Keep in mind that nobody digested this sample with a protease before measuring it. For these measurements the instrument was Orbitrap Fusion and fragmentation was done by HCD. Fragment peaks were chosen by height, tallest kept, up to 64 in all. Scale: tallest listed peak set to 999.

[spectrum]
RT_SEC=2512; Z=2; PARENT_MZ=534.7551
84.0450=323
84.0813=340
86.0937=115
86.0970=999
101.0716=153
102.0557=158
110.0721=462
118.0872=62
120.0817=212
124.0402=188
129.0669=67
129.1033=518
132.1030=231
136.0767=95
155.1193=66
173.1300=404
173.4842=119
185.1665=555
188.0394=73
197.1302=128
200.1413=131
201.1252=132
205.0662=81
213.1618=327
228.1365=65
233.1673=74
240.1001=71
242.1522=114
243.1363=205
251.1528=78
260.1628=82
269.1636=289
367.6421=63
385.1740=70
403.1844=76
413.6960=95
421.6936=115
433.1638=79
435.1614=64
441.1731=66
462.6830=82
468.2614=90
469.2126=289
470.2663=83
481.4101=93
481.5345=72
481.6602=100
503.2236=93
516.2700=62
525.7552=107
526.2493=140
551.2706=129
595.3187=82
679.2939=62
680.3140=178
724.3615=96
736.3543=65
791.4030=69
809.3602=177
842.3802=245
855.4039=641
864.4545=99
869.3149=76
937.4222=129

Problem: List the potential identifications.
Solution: {"GM[Oxidation]KFAEEQL": 0.98}

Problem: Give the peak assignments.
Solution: 86.10 is L/I immonium; 84.08 is K-NH3 immonium; 84.05 is E-H2O immonium; 269.16 is b3-CH4SO; 469.21 is b8^2; 132.10 is y1; 120.08 is F immonium; 243.14 is y2-NH3; 680.31 is b6; 809.36 is b7; 102.06 is E immonium; 101.07 is Q immonium; 526.25 is precursor-NH3^2; 551.27 is b5; 937.42 is b8; 242.15 is y2-H2O; 525.76 is precursor-H2O^2; 864.45 is y7; 260.16 is y2; 205.07 is b2; 736.35 is y6

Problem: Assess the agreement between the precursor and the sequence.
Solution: The expected m/z is 534.7551, making the error -0.1 ppm.

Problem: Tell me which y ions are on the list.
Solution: y1, y2, y6 and y7.

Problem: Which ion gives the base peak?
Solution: The ion observed at m/z 86.0970 is L/I immonium. It represents the immonium ion of leucine or isoleucine.